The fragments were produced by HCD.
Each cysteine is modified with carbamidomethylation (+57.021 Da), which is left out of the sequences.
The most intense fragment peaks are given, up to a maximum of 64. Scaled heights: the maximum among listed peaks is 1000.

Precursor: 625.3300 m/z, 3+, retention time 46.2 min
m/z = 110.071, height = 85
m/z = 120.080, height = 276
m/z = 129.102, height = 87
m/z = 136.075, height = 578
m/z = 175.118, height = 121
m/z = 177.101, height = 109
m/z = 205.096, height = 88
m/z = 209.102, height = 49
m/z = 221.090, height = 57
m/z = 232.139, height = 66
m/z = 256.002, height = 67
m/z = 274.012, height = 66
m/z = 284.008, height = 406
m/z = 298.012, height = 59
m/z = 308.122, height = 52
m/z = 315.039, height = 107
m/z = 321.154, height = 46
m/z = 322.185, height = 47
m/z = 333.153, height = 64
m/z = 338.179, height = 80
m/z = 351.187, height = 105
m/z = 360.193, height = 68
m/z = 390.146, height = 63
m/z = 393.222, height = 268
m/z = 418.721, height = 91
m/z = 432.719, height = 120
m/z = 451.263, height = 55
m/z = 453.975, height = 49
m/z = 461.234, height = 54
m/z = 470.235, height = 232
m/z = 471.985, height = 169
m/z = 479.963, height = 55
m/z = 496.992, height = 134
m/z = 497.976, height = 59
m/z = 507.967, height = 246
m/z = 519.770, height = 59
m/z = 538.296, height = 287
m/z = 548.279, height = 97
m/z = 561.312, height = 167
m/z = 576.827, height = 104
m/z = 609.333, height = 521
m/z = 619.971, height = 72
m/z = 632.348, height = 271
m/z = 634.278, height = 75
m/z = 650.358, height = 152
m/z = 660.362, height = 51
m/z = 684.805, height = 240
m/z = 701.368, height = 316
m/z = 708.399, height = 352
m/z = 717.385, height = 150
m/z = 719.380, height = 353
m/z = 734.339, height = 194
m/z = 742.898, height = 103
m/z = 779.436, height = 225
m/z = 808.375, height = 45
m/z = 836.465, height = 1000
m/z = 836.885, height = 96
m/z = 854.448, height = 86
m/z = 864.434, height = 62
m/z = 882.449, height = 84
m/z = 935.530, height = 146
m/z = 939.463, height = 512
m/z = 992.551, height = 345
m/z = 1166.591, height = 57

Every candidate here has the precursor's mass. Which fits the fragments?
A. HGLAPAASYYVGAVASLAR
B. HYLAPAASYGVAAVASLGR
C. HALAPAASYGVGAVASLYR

The answer is C, HALAPAASYGVGAVASLYR. b and y ion matches: 1 for A, 2 for B and 23 for C.

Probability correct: 99%
Explained peaks: 175.118 (y1), 338.179 (y2), 451.263 (y3), 538.296 (y4), 609.333 (y5), 708.399 (y6), 779.436 (y7), 836.465 (y8), 935.530 (y9), 992.551 (y10), 209.102 (b2), 322.185 (b3), 393.222 (b4), 561.312 (b6), 632.348 (b7), 719.380 (b8), 360.193 (b8^2+), 882.449 (b9), 939.463 (b10), 470.235 (b10^2+), 519.770 (b11^2+), 548.279 (b12^2+), 1166.591 (b13), 321.154 (y2-NH3), 701.368 (b8-H2O), 351.187 (b8-H2O^2+), 864.434 (b9-H2O), 432.719 (b9-H2O^2+), 461.234 (b10-H2O^2+), 854.448 (a9), 221.090 (int. YG), 308.122 (int. SYG), 110.071 (immonium H), 136.075 (immonium Y)